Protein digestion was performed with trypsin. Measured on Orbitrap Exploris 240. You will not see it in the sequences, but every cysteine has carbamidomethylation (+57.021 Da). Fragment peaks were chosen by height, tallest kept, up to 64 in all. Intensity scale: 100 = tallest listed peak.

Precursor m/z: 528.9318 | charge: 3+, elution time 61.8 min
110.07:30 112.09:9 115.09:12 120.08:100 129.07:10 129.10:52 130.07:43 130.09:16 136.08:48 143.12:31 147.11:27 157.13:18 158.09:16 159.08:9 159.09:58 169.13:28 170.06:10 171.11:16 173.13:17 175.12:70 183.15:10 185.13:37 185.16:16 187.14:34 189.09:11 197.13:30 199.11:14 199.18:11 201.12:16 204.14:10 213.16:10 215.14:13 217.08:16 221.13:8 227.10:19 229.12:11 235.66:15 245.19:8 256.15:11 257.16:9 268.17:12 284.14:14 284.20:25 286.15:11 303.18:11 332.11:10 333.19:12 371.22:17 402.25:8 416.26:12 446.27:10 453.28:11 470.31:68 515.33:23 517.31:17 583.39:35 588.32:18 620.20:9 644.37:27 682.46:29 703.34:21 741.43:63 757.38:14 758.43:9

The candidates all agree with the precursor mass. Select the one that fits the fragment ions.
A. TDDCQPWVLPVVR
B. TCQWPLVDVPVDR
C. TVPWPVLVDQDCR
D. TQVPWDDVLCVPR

Pick A, TDDCQPWVLPVVR.

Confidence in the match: 0.99
Assignments: 112.09 immonium R-NH3, 158.09 y1-NH3, 159.09 immonium W, 175.12 y1, 189.09 a2, 217.08 b2, 235.66 y4^2, 257.16 y2-NH3, 332.11 b3, 453.28 y4-NH3, 470.31 y4, 583.39 y5, 620.20 b5, 682.46 y6
Probably co-isolated: WSPVASTLPELVQR, 3+, precursor 528.29. Ions: 303.18 y2, 402.25 y3, 515.33 y4, 644.37 y5, 741.43 y6